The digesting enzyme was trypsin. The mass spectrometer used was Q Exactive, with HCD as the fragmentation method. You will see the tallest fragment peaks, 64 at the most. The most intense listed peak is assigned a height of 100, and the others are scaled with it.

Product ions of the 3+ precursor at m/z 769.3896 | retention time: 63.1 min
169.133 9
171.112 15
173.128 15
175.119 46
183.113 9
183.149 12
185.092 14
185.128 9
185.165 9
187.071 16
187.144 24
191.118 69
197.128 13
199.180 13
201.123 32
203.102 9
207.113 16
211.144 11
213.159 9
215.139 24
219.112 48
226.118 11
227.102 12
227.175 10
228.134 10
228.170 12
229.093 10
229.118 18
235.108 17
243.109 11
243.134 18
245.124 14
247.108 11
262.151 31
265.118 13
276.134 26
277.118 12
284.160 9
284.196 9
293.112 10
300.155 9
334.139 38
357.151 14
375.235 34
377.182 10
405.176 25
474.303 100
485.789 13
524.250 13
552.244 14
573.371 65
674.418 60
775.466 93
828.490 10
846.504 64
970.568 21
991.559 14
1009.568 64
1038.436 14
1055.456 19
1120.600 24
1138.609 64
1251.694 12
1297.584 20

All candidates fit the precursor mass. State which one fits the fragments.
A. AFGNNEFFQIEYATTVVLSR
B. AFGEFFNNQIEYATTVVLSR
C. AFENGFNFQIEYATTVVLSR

B, sequence AFGEFFNNQIEYATTVVLSR. The b and y ion matches total 15 for A, 17 for B and 14 for C.

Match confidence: firm
Ion assignments:
| m/z | ion |
|---|---|
| 175.119 | y1 |
| 262.151 | y2 |
| 375.235 | y3 |
| 474.303 | y4 |
| 573.371 | y5 |
| 674.418 | y6 |
| 775.466 | y7 |
| 846.504 | y8 |
| 1009.568 | y9 |
| 1138.609 | y10 |
| 1251.694 | y11 |
| 219.112 | b2 |
| 276.134 | b3 |
| 405.176 | b4 |
| 552.244 | b5 |
| 1055.456 | b9 |
| 1297.584 | b11 |
| 245.124 | y2-NH3 |
| 828.490 | y8-H2O |
| 991.559 | y9-H2O |
| 1120.600 | y10-H2O |
| 1038.436 | b9-NH3 |
| 191.118 | a2 |
| 377.182 | a4 |
| 524.250 | a5 |
| 173.128 | TV-CO internal |
| 183.113 | TV-H2O internal |
| 185.092 | TT-H2O internal |
| 185.165 | VL-CO internal |
| 187.071 | GE internal |
| 201.123 | TV internal |
| 203.102 | TT internal |
| 207.113 | YA-CO internal |
| 213.159 | VL internal |
| 215.139 | IE-CO internal |
| 229.093 | NN internal |
| 235.108 | YA internal |
| 243.109 | NQ internal |
| 243.134 | IE internal |
| 265.118 | EY-CO internal |
| 277.118 | EF internal |
| 293.112 | EY internal |
| 334.139 | FGE internal |
| 357.151 | NNQ internal |